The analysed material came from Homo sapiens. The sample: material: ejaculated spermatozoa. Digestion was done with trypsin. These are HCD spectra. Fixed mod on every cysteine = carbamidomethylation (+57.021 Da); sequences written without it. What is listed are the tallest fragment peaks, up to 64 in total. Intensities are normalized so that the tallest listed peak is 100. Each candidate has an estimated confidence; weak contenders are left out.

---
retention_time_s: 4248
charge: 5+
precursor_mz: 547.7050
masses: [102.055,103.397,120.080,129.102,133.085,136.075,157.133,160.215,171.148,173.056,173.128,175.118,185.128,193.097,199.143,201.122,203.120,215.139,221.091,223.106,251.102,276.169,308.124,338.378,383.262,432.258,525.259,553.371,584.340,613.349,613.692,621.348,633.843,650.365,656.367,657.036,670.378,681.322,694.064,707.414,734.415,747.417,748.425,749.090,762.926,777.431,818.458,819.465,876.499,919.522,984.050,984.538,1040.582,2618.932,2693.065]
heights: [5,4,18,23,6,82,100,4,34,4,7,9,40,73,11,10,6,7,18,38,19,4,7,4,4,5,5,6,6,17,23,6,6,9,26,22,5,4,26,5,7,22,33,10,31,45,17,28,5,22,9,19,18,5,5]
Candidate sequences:
* ALGYSYLESLLGKSREIFKFKER, probability 0.99
Modifications: none | Mass error: +1.2 ppm | Matched intensity: 72% | Backbone bonds with an ion: 14 of 22 | Protein's organism: Homo sapiens | Precursor neutral mass: 2733.489 Da
Labelled peaks:
102.055	imm. E
120.080	imm. F
136.075	imm. Y
157.133	a2
173.128	int(SL-CO)
175.118	y1
185.128	b2
193.097	int(GY-CO)
201.122	int(SL)
221.091	int(GY)
223.106	int(YS-CO)
251.102	int(YS)
276.169	int(FK)
308.124	int(GYS)
432.258	y3
584.340	y14(3+)
613.349	y15(3+)
656.367	y16(3+)
670.378	y10(2+)
694.064	y17(3+)
707.414	y5
734.415	y11(2+)
748.425	y18(3+)
762.926	y12(2+)
777.431	y19(3+)
819.465	y13(2+)
919.522	y15(2+)
984.050	y16(2+)
1040.582	y17(2+)